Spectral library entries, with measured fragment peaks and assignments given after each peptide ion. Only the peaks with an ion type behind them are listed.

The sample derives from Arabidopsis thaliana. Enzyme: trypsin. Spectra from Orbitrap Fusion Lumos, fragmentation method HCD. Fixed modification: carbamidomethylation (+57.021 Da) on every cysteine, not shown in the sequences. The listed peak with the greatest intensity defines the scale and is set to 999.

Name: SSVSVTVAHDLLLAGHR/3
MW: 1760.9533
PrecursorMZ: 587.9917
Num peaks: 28
147.076 135 a2
159.112 86 internal SV-28
173.128 56 internal VT-28
175.071 180 b2
175.118 150 y1
187.107 124 internal SV
201.123 163 internal VT
229.118 116 internal DL
256.129 253 b3-18
270.144 55 internal SVT-18
288.156 59 internal SVT
343.160 103 b4-18
361.171 55 b4
369.203 161 y3
440.237 232 y4
551.810 190 y10(2+)
553.320 200 y5
601.342 102 y11(2+)
651.868 456 y12(2+)
666.403 119 y6
701.402 264 y13(2+)
735.912 69 y14-18(2+)
744.918 999 y14(2+)
779.488 108 y7
794.452 301 y15(2+)
894.514 240 y8
1031.574 218 y9
1102.610 203 y10
Match probability: 99%

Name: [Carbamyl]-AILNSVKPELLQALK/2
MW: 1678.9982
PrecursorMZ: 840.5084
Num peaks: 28
147.113 264 y1
185.129 101 internal AL
200.140 172 a2
228.135 999 b2
260.198 195 y2
297.157 97 internal LNS-18
313.188 84 internal LQA
315.169 86 internal LNS
331.235 207 y3
340.188 108 internal PEL
341.220 596 b3
455.263 89 b4
459.298 181 y4
524.286 227 b5-18
542.297 167 b5
572.387 197 y5
623.357 102 b6-18
652.372 124 internal PELLQA
670.405 121 y12(2+)
726.948 222 y13(2+)
783.487 132 y14(2+)
832.000 195 prec-17(2+)
911.563 942 y8
1039.658 436 y9
1108.627 185 b10
1138.724 160 y10
1225.755 227 y11
1452.893 106 y13
Match probability: 90%

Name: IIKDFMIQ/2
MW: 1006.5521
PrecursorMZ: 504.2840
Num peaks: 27
101.071 47 Imm-Q
104.053 35 Imm-M
120.081 62 Imm-F
130.050 437 y1-17
147.077 999 y1
199.181 349 a2
227.176 90 b2
242.187 20 internal IK
243.134 31 y2-17
244.130 83 internal KD
260.161 196 y2
263.103 65 internal DF
279.117 37 internal FM
357.214 56 internal IKD
373.190 30 y3-18
391.199 54 y3
394.144 178 internal DFM
470.299 61 b4
507.229 85 internal DFMI
522.240 197 internal KDFM
617.363 43 b5
720.412 30 a6
748.408 292 b6
781.393 317 y6
833.496 27 a7
861.492 68 b7
894.469 145 y7
Match probability: 99%

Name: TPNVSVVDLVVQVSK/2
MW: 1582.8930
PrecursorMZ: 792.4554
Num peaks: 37
147.113 237 y1
171.113 317 a2
186.124 240 internal NV-28
199.108 591 b2
201.124 377 internal DL-28
212.103 551 internal PN
214.119 124 internal NV
228.135 190 internal VQ
229.119 190 internal DL
234.145 331 y2
311.172 361 internal PNV
313.152 520 b3
328.188 161 internal VDL
333.214 226 y3
384.225 490 a4
398.205 120 internal PNVS
412.221 457 b4
427.257 219 internal VVDL
443.260 121 y4-18
444.247 174 y4-17
461.274 364 y4
481.242 145 b5-18
499.253 178 b5
560.342 430 y5
580.310 191 b6-18
659.412 160 y6
772.497 180 y7
783.947 123 prec-17(2+)
812.418 131 b8
887.523 354 y8
925.509 163 b9
986.591 588 y9
1024.572 125 b10
1085.660 309 y10
1172.694 999 y11
1271.758 191 y12
1385.806 163 y13
Match probability: 99%